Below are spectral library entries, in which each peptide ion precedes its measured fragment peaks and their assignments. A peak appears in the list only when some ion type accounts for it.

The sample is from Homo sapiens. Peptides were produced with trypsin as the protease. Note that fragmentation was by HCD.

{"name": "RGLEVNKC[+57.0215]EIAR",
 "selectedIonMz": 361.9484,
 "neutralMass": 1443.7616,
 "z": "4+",
 "MZ": [186.136,214.130,243.146,246.156,299.219,327.213,359.239,388.707,428.261,437.217,445.729,456.256,470.276,488.283,495.264,543.771,550.779,630.301,648.312,669.369,776.409],
 "intensity": [0.079,0.444,0.083,0.513,0.495,0.819,0.244,0.210,0.301,0.125,0.382,1.000,0.078,0.325,0.159,0.078,0.200,0.074,0.940,0.078,0.156],
 "label": ["a2","b2","int. NK","y2","a3","b3","y3","y6²⁺","a4","y7-NH3²⁺","y7²⁺","b4","y4-H2O","y4","y8²⁺","b9²⁺","y9-H2O²⁺","y5-H2O","y5","b6","y6"]}
Confidence: 99%

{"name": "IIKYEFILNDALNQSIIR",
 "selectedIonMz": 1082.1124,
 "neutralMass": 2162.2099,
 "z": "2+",
 "MZ": [120.081,136.076,175.119,199.180,227.175,242.186,277.118,288.202,292.165,293.113,390.203,421.208,440.181,488.319,500.323,518.334,568.276,616.377,647.377,730.420,794.446,843.507,914.541,1029.569,1126.590,1143.611,1256.696,1369.779,1516.847,1645.887,1808.951],
 "intensity": [0.183,0.187,0.384,0.494,0.191,0.187,0.129,0.160,0.112,0.357,0.114,0.145,0.344,0.167,0.172,0.382,0.178,0.146,0.161,0.265,0.226,0.199,0.885,0.384,0.116,0.793,1.000,0.459,0.410,0.259,0.220],
 "label": ["imm(F)","imm(Y)","y1","a2","b2","int. IK","int. EF","y2","int. KY","int. YE","int. EFI","int. KYE","int. YEF","y4","b4-H2O","b4","int. KYEF","y5","b5","y6","b6","y7","y8","y9","y10-NH3","y10","y11","y12","y13","y14","y15"]}
Confidence: 99%